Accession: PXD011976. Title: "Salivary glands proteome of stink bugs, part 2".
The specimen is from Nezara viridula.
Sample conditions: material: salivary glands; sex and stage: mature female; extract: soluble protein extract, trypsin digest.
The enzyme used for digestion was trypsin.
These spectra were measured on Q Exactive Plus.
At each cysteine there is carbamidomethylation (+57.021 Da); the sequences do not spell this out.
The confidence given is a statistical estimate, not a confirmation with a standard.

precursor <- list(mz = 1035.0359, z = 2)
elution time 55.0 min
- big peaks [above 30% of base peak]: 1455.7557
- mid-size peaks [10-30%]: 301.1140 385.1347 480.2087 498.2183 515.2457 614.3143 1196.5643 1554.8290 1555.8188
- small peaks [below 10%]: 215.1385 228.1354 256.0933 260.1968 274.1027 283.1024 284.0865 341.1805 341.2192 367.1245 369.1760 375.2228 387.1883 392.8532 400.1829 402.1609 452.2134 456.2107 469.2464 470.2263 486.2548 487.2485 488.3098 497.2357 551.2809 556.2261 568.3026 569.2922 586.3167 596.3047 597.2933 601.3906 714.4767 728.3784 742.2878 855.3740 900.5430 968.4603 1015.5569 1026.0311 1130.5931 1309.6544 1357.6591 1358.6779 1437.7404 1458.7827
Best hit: QGDTLVPLDDDGEILLDLK
Confidence: confident, 99%
Modifications: none
Elemental formula: C90H149N21O34
Calculated monoisotopic mass: 2068.0576 Da
Error: -0.2 ppm
Bond coverage: 12 of 18
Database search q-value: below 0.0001
Species: Nezara viridula
Measured neutral mass: 2068.057 Da
Annotated peaks: 260.20 [y2+], 375.22 [y3+], 488.31 [y4+], 601.39 [y5+], 714.48 [y6+], 900.54 [y8+], 1015.56 [y9+], 1130.59 [y10+], 1455.76 [y13+], 728.38 [y13++], 1554.83 [y14+], 301.11 [b3+], 402.16 [b4+], 515.25 [b5+], 614.31 [b6+], 1437.74 [y13-H2O+], 283.10 [b3-H2O+], 284.09 [b3-NH3+], 385.13 [b4-NH3+], 497.24 [b5-H2O+], 498.22 [b5-NH3+], 596.30 [b6-H2O+], 597.29 [b6-NH3+], 487.25 [a5+], 586.32 [a6+], 1026.03 [p-H2O++], 215.14 [internal-TL], 256.09 [internal-GDT-H2O], 274.10 [internal-GDT], 387.19 [internal-GDTL], 556.23 [internal-PLDDD]